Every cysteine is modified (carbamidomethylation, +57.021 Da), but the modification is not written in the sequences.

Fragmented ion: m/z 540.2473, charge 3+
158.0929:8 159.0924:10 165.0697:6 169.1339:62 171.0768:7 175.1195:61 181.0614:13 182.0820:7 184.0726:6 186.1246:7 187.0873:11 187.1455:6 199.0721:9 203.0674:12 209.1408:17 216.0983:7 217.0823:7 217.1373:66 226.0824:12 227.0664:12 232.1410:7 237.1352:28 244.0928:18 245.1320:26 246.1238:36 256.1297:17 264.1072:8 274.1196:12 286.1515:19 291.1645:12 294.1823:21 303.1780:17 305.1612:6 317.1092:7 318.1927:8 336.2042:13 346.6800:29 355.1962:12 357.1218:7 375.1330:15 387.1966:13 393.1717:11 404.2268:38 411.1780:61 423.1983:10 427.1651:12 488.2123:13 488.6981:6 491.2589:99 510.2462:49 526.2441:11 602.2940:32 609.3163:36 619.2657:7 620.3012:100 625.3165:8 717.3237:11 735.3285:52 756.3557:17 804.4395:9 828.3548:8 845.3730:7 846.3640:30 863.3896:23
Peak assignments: {"158.09": "y1-17", "159.09": "immonium W", "175.12": "y1", "199.07": "int(ES-18)", "209.14": "int(HV-28)", "216.10": "int(QD-28)", "217.08": "int(ES)", "237.14": "int(HV)", "244.09": "int(QD)", "246.12": "a2", "274.12": "b2", "286.15": "y2-17", "303.18": "y2", "305.16": "b5^2", "336.20": "int(HVV)", "387.20": "y3-17", "393.17": "b3-18", "404.23": "y3", "411.18": "b3", "491.26": "y4", "510.25": "b4", "602.29": "y5-18", "609.32": "b5", "620.30": "y5", "717.32": "y6-18", "735.33": "y6", "756.36": "b6", "845.37": "y7-18", "846.36": "y7-17", "863.39": "y7"}
ID: SWHVVM(ox)QDESTQR
Confidence in the match: 0.99
Other candidates: none
Modified residues: oxidation on M6 | Theoretical neutral mass: 1617.7206 Da | Cleavages seen: 11 of 12 | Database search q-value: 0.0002

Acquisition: The sample was obtained from Bombyx mori. For digestion, trypsin was used. Data were collected with HCD fragmentation on Orbitrap Exploris 480.